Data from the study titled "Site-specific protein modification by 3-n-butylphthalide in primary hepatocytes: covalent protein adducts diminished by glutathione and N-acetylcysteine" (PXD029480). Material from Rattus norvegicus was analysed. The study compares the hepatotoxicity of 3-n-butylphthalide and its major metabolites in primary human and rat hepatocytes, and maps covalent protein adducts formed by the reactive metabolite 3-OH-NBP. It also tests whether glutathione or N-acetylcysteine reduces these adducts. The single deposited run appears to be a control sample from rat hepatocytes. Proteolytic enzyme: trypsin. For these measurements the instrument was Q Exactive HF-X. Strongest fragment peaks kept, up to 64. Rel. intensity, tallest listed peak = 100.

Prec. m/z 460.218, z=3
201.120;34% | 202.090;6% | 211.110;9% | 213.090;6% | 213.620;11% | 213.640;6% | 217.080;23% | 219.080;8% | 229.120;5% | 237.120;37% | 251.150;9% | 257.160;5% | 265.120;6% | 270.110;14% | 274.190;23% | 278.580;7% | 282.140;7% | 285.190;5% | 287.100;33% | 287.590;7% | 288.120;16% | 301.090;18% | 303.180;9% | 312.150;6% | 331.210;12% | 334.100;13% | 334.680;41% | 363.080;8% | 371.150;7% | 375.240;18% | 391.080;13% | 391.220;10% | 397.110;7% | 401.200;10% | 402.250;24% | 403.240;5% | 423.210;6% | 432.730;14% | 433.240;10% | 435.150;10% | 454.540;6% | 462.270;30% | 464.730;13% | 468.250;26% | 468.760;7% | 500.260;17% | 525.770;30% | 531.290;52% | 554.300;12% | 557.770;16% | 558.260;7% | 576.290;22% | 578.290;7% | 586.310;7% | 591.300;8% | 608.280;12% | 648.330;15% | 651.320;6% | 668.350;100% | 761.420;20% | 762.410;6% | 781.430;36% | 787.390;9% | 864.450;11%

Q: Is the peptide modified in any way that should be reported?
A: Yes, it has oxidation on M5.

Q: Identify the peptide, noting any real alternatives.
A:
- YTDAM[+15.9949]IHEVQR: almost certain

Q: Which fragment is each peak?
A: a2 (237.120), b2 (265.120), internal TDA-H2O (270.110), internal TDA (288.120), y2 (303.180), y5^2 (334.680), y6^2 (391.220), y3 (402.250), precursor-NH3^3 (454.540), y7^2 (464.730), y8^2 (500.260), y9-CH4SO^2 (525.770), y4 (531.290), y9^2 (557.770), y5-NH3 (651.320), y5 (668.350), y6 (781.430)

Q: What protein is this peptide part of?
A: Cytochrome P450 2C7 (Cyp2c7, P05179), residues 347 to 357 (not unique: other genes encoding it, 12).

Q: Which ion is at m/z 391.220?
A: The signal at m/z 391.220 is annotated y6^2: the last 6 residues (IHEVQR), charge 2+.

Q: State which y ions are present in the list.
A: y2, y3, y4, y5, y6, y7, y8 and y9.

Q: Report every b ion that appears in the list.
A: b2.